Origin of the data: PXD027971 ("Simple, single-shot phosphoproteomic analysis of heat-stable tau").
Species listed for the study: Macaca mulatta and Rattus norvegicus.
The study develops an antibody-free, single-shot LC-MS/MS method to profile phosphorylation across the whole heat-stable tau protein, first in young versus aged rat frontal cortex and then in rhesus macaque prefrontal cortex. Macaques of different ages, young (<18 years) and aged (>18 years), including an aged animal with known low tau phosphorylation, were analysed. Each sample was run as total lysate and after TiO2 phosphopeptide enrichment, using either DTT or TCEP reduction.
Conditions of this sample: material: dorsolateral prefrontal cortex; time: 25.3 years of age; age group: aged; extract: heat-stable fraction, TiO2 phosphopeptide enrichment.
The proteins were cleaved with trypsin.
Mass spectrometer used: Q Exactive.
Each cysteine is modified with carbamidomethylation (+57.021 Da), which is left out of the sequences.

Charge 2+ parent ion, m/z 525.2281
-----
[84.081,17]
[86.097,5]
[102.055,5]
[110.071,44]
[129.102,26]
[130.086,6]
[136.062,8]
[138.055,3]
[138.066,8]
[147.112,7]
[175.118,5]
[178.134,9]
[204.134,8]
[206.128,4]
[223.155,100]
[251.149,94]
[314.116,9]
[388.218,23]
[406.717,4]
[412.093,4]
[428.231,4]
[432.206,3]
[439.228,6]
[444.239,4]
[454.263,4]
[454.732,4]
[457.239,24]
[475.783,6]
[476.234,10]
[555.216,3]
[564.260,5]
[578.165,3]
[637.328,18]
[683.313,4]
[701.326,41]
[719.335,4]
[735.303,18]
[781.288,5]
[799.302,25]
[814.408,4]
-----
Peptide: HLPM[Oxidation]S[Phospho]PSGK, probability 99%
Mass error: +0.3 ppm
Bonds covered: 5 of 8
Order not shown by the fragments: H1-L2, P3-M4, P6-S7
Peak identities: Imm-K-NH3 = 84.081, Imm-L/I = 86.097, Imm-H = 110.071, y1-H2O = 129.102, y1-NH3 = 130.086, y1 = 147.112, y2 = 204.134, a2 = 223.155, b2 = 251.149, y4 = 388.218, internal-PM[Oxidation]S[Phospho] = 412.093, y5-H3PO4 = 457.239, precursor-H3PO4²⁺ = 476.234, y5 = 555.216, b5-H3PO4 = 564.260, y7-H3PO4 = 701.326, y7-CH4SO = 735.303, y7-H2O = 781.288, y7 = 799.302, y8-H3PO4 = 814.408